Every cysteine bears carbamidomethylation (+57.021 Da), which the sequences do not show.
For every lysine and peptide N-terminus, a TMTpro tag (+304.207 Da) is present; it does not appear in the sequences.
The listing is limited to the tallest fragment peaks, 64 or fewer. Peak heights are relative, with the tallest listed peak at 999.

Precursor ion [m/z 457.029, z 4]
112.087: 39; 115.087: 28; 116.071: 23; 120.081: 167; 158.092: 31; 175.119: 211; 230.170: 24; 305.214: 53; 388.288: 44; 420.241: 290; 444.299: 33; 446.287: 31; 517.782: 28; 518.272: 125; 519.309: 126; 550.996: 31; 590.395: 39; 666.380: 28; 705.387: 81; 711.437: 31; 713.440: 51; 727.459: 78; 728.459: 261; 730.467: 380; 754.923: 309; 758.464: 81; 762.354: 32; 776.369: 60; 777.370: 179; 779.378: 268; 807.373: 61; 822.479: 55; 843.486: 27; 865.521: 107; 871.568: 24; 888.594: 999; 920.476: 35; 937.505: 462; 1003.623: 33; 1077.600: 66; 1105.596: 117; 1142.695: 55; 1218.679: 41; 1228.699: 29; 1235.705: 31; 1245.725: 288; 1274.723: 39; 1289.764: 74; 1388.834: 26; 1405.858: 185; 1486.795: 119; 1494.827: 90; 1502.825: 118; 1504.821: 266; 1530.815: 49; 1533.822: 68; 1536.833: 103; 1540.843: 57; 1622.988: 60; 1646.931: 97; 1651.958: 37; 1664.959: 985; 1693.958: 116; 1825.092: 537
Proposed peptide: DVFRDPALKR
Conf.: high
Molecular formula: C70[13C]14H139N19[15N]4O21; Calculated monoisotopic mass: 1824.0867 Da; Share of listed intensity explained: 45%; Bonds covered: 9 of 9; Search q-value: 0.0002; Order not shown by the fragments: none
Fragment assignments: 888.59 = y5+, 1825.09 = p+, 937.51 = b5+, 420.24 = b1+, 175.12 = y1+, 1405.86 = y9+, 120.08 = imm F, 519.31 = b2+, 518.27 = internal-VFRD, 1105.60 = b7+, 1289.76 = y8-NH3+, 1077.60 = a7+, 822.48 = b4+, 1142.70 = y7-NH3+, 305.21 = intact tag, 1218.68 = b8+, 112.09 = imm R-NH3, 590.40 = y2-NH3+, 920.48 = b5-NH3+, 1003.62 = y6+, 158.09 = y1-NH3+, 551.00 = b9+++, 666.38 = b3+, 517.78 = b6++, 1388.83 = y9-NH3+, 871.57 = y5-NH3+

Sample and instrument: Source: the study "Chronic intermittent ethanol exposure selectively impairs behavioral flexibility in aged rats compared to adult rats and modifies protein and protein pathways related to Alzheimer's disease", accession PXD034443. The origin of the sample is Rattus norvegicus. Conditions of this sample: material: hippocampus; time: aged (70 weeks old at start); tmt mix: ethanol gavage and water gavage rats; fraction: 11. Proteolysis: trypsin. Spectra were acquired on Q Exactive HF.